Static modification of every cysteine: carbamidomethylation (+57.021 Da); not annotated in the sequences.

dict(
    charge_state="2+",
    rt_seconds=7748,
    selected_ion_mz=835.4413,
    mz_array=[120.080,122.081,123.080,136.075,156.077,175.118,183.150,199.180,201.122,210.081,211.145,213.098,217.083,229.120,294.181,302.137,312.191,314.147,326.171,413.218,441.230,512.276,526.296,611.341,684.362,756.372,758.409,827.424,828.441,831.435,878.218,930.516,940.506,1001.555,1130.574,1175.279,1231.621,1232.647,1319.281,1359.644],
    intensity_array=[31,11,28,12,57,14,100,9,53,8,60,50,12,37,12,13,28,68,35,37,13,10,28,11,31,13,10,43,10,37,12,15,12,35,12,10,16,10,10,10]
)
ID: DLPITEAVFSALVTGH
Assignment confidence: 99%
PTMs: none
Molecular formula: C76H120N18O24
Taxon: Rattus norvegicus
Neutral mass: 1668.868 Da
Fragment ions: 183.150 [internal LP-CO] | 314.147 [y3] | 211.145 [internal LP] | 156.077 [y1] | 201.122 [a2] | 213.098 [y2] | 831.435 [y8] | 229.120 [b2] | 413.218 [y4] | 1001.555 [y10] | 326.171 [b3] | 120.080 [F immonium] | 684.362 [y7] | 526.296 [y5] | 312.191 [internal PIT] | 1231.621 [y12] | 930.516 [y9] | 302.137 [internal TEA] | 294.181 [internal PIT-H2O] | 1130.574 [y11] | 611.341 [internal PITEAV]

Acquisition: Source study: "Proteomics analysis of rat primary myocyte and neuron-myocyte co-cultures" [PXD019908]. Source species: Rattus norvegicus. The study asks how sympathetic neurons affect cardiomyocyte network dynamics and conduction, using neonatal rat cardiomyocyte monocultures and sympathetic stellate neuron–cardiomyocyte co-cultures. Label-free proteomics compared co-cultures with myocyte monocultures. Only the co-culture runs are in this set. Sample conditions: material: neonatal cardiomyocyte and sympathetic neuron co-culture cells; treatment: co-culture with sympathetic stellate neurons. Proteins were digested with trypsin. For these measurements the instrument was Q Exactive.